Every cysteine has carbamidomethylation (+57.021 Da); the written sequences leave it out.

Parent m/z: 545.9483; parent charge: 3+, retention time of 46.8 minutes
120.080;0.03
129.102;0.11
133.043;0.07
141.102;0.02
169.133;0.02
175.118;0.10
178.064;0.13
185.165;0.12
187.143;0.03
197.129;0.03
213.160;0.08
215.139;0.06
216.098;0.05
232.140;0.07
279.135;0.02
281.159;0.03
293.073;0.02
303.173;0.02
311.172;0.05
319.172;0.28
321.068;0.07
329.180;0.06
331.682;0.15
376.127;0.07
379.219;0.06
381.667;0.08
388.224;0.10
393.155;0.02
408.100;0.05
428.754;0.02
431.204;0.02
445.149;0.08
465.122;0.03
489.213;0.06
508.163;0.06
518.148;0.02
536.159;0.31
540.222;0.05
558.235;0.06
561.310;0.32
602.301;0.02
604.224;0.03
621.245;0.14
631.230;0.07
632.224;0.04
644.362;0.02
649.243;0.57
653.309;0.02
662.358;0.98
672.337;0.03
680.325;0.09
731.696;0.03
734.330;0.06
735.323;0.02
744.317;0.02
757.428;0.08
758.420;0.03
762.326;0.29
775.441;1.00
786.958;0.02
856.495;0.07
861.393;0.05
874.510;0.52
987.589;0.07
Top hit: CCSGAIIVLTK[+114.0429]SGR (99%)
Modified residues: a diglycine remnant of ubiquitin on K11 | Formula: C66H118N22O22S2 | Calculated mass: 1634.8232 Da | Precursor error: -0.1 ppm | Intensity explained: 85% | From protein: Pyruvate kinase PKM (Pkm, P52480) | Location: 423-436 | Protein's organism: Mus musculus | Precursor neutral mass: 1634.823 Da | Order not shown by the fragments: none
Annotation: [(175.118, "y1"), (232.140, "y2"), (319.172, "y3"), (561.310, "y4"), (281.159, "y4++"), (662.358, "y5"), (331.682, "y5++"), (775.441, "y6"), (388.224, "y6++"), (874.510, "y7"), (987.589, "y8"), (321.068, "b2"), (408.100, "b3"), (465.122, "b4"), (536.159, "b5"), (649.243, "b6"), (762.326, "b7"), (861.393, "b8"), (757.428, "y6-H2O"), (758.420, "y6-NH3"), (379.219, "y6-H2O++"), (856.495, "y7-H2O"), (428.754, "y7-H2O++"), (518.148, "b5-H2O"), (631.230, "b6-H2O"), (744.317, "b7-H2O"), (133.043, "a1"), (293.073, "a2"), (508.163, "a5"), (621.245, "a6"), (734.330, "a7"), (185.165, "IV-CO internal"), (187.143, "LT-CO internal"), (197.129, "LT-H2O internal"), (213.160, "IV internal"), (215.139, "LT internal"), (216.098, "SGA internal"), (329.180, "SGAI internal"), (376.127, "CSGA internal")]

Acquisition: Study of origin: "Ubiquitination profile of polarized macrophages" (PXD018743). Taxon: Mus musculus. Experimental condition: material: macrophages; treatment: interleukin-4; extract: K-ε-GG ubiquitin remnant peptide enrichment. Proteins were proteolysed with trypsin. Note that the data were acquired on Q Exactive with HCD fragmentation.